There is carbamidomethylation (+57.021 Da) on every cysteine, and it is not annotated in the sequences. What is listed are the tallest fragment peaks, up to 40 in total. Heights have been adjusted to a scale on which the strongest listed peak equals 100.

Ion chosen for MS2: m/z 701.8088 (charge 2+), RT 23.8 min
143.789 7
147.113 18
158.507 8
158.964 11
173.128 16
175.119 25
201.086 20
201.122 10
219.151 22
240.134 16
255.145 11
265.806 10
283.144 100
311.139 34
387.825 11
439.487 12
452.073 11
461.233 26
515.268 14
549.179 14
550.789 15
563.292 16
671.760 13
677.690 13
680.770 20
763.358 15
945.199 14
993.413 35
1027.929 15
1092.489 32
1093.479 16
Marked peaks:
y1: 147.113
y4: 461.233
y7: 763.358
y9: 993.413
y10: 1092.489
b2: 311.139
a2: 283.144
Shortlist:
  YFVDDSNTGQEK | 0.90
Formula: C60H87N15O24; Precursor mass error: -1.3 ppm; Cleavages seen: 5 of 11; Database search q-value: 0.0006; Source protein: Tricalbin-3 (MMYC01_204335, A0A175W961); Organism: Madurella mycetomatis; Cleavage: one end was not made by the enzyme; Order not shown by the fragments: Y1-F2, S6-T8, G9-E11

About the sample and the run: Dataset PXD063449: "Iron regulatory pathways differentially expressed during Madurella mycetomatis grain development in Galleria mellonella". Taxon: Madurella mycetomatis. Sample conditions: strain: MM55; material: mycelia; treatment: iron limitation; time: 7 days; medium: iron-deplete yeast nitrogen base with glucose and glutamine, pH 6.5; extract: SDS lysate, FASP tryptic digest. Cleaved with trypsin. The fragmentation method was HCD, and the measurements were made on Q Exactive.